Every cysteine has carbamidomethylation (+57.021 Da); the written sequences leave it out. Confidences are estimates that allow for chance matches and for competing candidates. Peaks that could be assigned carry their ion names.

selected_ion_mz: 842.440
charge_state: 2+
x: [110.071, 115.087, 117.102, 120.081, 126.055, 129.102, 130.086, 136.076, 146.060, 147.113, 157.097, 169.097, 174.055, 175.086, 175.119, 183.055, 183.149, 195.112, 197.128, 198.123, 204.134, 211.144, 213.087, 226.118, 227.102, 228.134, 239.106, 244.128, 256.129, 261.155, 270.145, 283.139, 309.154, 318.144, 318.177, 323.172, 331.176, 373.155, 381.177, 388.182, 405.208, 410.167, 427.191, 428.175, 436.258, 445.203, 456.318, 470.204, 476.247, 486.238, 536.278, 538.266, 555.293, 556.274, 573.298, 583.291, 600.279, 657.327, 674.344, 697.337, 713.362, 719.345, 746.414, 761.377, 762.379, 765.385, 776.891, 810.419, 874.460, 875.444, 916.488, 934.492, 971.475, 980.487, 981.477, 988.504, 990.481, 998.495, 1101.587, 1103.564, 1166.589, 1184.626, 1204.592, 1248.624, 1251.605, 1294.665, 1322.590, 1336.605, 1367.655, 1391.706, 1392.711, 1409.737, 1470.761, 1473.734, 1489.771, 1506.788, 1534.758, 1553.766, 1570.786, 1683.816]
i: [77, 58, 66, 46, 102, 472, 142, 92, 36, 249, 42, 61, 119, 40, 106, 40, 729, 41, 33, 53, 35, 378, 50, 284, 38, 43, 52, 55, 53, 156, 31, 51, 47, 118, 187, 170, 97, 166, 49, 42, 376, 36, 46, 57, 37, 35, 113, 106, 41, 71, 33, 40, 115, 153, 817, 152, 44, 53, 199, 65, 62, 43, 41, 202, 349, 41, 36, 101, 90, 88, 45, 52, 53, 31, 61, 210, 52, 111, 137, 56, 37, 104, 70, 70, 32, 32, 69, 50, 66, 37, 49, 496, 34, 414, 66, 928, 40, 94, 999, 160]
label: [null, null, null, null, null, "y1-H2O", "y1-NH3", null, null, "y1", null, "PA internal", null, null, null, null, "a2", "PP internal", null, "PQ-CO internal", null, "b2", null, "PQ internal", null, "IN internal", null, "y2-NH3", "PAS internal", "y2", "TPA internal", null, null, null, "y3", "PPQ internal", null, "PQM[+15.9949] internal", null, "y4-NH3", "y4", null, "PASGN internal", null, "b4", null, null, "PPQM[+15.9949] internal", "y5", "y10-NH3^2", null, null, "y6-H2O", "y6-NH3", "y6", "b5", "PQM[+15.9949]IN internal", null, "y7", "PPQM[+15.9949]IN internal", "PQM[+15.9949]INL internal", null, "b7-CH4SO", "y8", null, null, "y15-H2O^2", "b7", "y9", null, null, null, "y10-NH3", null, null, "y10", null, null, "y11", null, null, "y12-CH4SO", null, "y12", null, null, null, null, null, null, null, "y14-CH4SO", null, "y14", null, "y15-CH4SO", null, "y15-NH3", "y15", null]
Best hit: LPPQM[+15.9949]INLSTPASGNK (firm, 99%)
PTMs: oxidation on M5 | Formula: C72H122N20O24S | Calculated monoisotopic mass: 1682.8662 Da | Explained intensity: 74% | Backbone bonds with an ion: 14 of 15 | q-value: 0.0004 | Measured neutral mass: 1682.865 Da

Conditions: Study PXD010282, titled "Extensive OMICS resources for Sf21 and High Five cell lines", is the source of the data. Species in the dataset: Spodoptera frugiperda and Trichoplusia ni. Sample conditions: strain: Sf21; material: cells; extract: tryptic peptides, high pH reversed-phase prefractionated; method: MaxQuant Andromeda peak list, HCD FTMS. Digestion was done with trypsin. The software merged each recognised isotope cluster into one peak at charge 1.